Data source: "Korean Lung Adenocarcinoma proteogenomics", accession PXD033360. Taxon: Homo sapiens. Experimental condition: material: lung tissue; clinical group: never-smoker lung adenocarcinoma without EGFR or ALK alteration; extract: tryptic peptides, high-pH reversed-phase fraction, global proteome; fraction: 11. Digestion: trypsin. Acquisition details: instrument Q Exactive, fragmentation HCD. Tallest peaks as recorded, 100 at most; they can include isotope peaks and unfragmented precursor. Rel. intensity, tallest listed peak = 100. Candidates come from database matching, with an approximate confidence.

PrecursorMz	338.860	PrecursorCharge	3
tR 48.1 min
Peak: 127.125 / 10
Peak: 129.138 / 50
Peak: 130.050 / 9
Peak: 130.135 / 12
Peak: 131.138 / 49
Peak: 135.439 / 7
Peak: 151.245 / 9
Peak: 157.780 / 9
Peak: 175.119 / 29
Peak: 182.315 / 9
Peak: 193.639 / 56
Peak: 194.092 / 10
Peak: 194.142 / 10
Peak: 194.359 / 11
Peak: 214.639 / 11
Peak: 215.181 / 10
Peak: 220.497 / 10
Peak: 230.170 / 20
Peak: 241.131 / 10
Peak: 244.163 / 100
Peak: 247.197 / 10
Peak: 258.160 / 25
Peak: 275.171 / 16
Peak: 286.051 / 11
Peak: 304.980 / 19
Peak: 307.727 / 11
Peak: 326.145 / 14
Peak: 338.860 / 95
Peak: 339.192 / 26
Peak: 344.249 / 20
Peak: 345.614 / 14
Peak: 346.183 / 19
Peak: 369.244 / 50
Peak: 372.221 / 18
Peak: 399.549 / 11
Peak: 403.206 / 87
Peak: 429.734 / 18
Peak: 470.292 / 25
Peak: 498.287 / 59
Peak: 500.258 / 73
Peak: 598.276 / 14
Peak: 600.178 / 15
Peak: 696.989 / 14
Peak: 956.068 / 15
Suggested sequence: (+229.16)-REPGGNR
Probability correct: 95%
Molecular formula: C38[13C]4H72N15[15N]O13
Theoretical neutral mass: 1013.5569 Da
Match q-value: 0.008
Measured neutral mass: 1013.558 Da
Stretches of unproven order: G5-N6
Peaks accounted for:
ion	m/z
y1	175.119
y3	346.183
y4	403.206
y5	500.258
b1(2+)	193.639
b2(2+)	258.160
b2-NH3	498.287
precursor(3+)	338.860
int. PGGN	326.145
tag ion	230.170
reporter ion	127.125
reporter ion	129.138
reporter ion	130.135
reporter ion	131.138
b1(2+) M+1	194.142
precursor(3+) M+1	339.192